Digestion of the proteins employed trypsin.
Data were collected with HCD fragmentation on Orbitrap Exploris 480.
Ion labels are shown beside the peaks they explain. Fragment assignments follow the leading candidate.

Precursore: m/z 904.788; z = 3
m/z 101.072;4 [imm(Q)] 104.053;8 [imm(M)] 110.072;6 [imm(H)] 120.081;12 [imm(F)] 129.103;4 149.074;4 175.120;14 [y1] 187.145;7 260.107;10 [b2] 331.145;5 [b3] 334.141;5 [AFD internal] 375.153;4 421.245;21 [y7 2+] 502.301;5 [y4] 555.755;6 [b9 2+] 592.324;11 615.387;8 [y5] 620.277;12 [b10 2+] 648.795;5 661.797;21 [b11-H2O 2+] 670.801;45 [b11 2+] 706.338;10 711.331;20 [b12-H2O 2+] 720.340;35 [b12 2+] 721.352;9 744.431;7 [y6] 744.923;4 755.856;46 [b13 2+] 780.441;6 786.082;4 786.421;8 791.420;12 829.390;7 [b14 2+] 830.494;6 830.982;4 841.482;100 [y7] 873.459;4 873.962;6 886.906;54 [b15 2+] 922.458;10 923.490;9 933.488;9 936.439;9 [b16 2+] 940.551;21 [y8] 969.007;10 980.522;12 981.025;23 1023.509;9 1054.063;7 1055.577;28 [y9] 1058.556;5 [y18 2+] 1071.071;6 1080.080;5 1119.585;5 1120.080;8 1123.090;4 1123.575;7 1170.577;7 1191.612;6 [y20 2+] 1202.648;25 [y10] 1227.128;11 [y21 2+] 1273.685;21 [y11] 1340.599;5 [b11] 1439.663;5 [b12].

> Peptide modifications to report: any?
No, none to report.

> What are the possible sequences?
MQAHELREDETVAFDVPELLVDR
Certainty: 0.99

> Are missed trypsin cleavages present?
1 skipped, after R7.

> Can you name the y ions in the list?
y1, y4, y5, y6, y7, y8, y9, y10, y11, y18, y20 and y21.